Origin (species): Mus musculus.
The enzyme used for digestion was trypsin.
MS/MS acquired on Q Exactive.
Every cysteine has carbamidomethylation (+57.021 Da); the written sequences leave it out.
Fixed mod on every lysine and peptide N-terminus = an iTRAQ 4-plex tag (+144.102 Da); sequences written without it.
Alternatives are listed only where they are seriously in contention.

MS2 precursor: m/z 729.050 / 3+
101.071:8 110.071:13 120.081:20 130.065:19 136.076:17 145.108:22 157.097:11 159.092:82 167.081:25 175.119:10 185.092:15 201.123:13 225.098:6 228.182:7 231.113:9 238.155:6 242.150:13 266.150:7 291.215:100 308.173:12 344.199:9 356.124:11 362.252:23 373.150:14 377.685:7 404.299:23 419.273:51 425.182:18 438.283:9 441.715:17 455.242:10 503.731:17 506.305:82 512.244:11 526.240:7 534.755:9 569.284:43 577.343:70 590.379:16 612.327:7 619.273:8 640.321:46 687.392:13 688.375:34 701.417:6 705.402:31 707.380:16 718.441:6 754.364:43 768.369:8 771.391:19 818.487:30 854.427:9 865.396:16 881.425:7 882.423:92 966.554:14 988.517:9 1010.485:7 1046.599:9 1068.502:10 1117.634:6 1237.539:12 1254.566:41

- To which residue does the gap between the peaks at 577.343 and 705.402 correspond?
  The difference is 128.059, which corresponds to glutamine (Q), residue mass 128.059.

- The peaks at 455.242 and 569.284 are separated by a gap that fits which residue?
  A gap of 114.042 fits asparagine (N), residue mass 114.043.

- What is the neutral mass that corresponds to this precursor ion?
  Mass (neutral) 2184.128 Da, computed as (m/z − 1.00728) × 3.

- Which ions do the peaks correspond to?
  291.215 is y1 +K | 362.252 is y2 +A | 419.273 is y3 +G | 506.305 is y4 +S | 577.343 is y5 +A | 705.402 is y6 +Q | 818.487 is y7 +L | 1046.599 is y9 +DI | 1117.634 is y10 +A | 308.173 is b1 +Y | 455.242 is b2 +F | 569.284 is b3 +N | 640.321 is b4 +A | 754.364 is b5 +N | 882.423 is b6 +Q | 1068.502 is b7 +W | 1254.566 is b9 +AD | 687.392 is y6-H2O | 688.375 is y6-NH3 | 344.199 is y6-H2O++ | 707.380 is y12-H2O++ | 865.396 is b6-NH3 | 1237.539 is b9-NH3 | 612.327 is a4 | 854.427 is a6 | 242.150 is int(LQ) | 373.150 is int(WAD) | 101.071 is imm(Q) | 120.081 is imm(F) | 136.076 is imm(Y) | 159.092 is imm(W) | 145.108 is intact tag

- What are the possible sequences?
  YFNANQWADILQASGAK
Est. probability: 99%
Also possible: -

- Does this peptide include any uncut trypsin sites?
  No missed cleavages.

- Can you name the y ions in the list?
  y1, y2, y3, y4, y5, y6, y7, y9 and y10.

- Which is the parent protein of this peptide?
  Plasma alpha-L-fucosidase (Fuca2, Q99KR8), residues 105 to 121.